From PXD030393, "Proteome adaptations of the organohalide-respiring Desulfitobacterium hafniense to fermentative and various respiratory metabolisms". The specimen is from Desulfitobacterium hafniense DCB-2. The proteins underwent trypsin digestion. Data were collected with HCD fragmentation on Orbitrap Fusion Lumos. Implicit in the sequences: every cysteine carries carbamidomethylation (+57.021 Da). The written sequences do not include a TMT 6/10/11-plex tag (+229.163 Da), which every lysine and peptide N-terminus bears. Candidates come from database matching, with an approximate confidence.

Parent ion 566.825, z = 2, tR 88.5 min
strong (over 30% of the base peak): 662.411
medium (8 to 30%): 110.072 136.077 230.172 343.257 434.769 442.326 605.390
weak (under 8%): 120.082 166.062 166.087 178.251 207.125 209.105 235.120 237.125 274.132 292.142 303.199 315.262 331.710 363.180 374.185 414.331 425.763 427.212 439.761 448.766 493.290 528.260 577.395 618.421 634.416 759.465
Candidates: {"LVYGPHAF": "99%"}
Calculated monoisotopic mass: 1131.6280 Da | Backbone bonds with an ion: 7 of 7 | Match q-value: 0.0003 | Neutral mass: 1131.635 Da | Termini: one end was not made by the enzyme | Order not fixed by the main ion series: none
Peak annotations: imm. H (110.072), imm. F (120.082), imm. Y (136.077), y1 (166.087), int PH-CO (207.125), int HA (209.105), intact tag (230.172), int PH (235.120), y2 (237.125), int GPH (292.142), a1 (315.262), b1 (343.257), int GPHA (363.180), y3 (374.185), a2 (414.331), b6-H2O 2+ (439.761), b2 (442.326), b6 2+ (448.766), y5 (528.260), a3 (577.395), b3 (605.390), a4 (634.416), b4 (662.411), b5 (759.465)